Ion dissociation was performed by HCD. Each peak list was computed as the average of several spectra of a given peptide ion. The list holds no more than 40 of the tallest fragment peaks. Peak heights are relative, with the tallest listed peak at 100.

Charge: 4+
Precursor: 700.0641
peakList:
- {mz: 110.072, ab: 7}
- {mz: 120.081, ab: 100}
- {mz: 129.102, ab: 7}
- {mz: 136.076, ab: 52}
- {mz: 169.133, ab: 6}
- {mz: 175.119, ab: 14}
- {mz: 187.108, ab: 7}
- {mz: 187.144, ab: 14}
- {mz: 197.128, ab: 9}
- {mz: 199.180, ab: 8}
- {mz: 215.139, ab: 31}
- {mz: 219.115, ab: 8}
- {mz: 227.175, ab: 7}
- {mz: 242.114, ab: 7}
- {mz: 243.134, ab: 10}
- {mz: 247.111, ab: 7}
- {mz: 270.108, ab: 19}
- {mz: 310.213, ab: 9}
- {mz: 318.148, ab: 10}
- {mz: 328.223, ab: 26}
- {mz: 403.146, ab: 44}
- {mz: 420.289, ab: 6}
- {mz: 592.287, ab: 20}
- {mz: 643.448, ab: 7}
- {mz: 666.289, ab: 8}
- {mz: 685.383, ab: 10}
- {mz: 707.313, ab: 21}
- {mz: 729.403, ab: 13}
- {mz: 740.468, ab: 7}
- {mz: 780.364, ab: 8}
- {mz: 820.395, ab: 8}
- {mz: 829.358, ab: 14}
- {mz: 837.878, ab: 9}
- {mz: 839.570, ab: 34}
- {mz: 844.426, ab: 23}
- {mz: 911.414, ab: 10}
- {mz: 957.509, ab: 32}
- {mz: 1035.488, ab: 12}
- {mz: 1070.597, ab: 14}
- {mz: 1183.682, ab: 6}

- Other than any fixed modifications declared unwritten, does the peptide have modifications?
  Yes, the peptide is modified: oxidation on M1, deamidation on N19 and carbamidomethylation on C21.

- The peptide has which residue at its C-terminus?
  Arginine, symbol R.

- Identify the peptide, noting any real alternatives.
  1. M[Oxidation]VAFSNYFFDTTQGHSQIN[Deamidated]GC[Carbamidomethyl]TVR: 99%

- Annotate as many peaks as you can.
  120.08 (imm. F), 136.08 (imm. Y), 707.31 (y6), 592.29 (y5), 175.12 (y1), 829.36 (b7), 1035.49 (y9), 911.41 (y16(2+)), 318.15 (b3), 837.88 (y15(2+)), 780.36 (y14(2+)), 820.40 (y7), 219.12 (a2), 666.29 (b6), 110.07 (imm. H), 247.11 (b2)

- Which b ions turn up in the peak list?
  b2, b3, b6 and b7.